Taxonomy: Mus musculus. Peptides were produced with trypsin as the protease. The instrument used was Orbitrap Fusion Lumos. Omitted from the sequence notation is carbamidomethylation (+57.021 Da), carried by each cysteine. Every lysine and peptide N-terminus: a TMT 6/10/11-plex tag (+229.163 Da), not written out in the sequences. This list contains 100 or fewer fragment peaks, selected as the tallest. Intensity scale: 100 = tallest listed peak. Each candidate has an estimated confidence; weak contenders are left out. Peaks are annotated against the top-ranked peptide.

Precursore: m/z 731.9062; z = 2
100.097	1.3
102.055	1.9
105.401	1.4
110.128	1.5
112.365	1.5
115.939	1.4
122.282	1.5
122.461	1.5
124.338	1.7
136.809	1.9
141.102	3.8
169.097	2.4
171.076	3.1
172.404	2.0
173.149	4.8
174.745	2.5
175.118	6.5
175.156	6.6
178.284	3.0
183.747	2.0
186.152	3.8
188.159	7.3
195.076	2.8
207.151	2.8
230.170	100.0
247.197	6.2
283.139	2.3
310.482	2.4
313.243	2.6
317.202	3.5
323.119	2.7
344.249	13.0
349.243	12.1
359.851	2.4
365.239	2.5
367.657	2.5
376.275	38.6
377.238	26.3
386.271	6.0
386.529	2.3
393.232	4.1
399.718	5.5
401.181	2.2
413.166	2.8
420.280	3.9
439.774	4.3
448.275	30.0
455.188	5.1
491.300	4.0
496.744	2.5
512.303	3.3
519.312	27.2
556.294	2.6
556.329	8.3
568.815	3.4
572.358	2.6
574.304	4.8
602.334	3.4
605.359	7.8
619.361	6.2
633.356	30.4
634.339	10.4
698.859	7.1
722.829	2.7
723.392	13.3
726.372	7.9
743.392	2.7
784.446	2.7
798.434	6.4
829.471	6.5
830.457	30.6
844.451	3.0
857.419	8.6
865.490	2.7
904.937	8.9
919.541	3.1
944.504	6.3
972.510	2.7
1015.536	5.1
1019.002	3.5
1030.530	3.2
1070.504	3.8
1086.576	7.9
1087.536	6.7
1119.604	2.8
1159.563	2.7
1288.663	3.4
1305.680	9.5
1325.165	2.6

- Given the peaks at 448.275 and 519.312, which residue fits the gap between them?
  The residue mass of alanine (A) is 71.037, which matches the gap of 71.037.

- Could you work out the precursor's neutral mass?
  1461.798 Da, obtained as 2 × (m/z − 1.00728).

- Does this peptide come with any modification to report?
  Yes, it bears deamidation on N8.

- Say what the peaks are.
  y1 at 376.28 | y2 at 491.30 | y3 at 619.36 | y5 at 830.46 | y6 at 944.50 | y7 at 1015.54 | y8 at 1086.58 | b1 at 377.24 | b2 at 448.28 | b3 at 519.31 | b4 at 633.36 | b6 at 844.45 | b7 at 972.51 | b8 at 1087.54 | y3-17 at 602.33 | b8-17 at 1070.50 | a1 at 349.24 | a2 at 420.28 | a4 at 605.36 | p-17(2+) at 723.39 | ANP internal at 283.14 | PNQN[Deamidated] internal at 455.19 | whole tag at 230.17

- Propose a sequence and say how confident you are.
  FAANPNQN[Deamidated]K
P(correct): 99%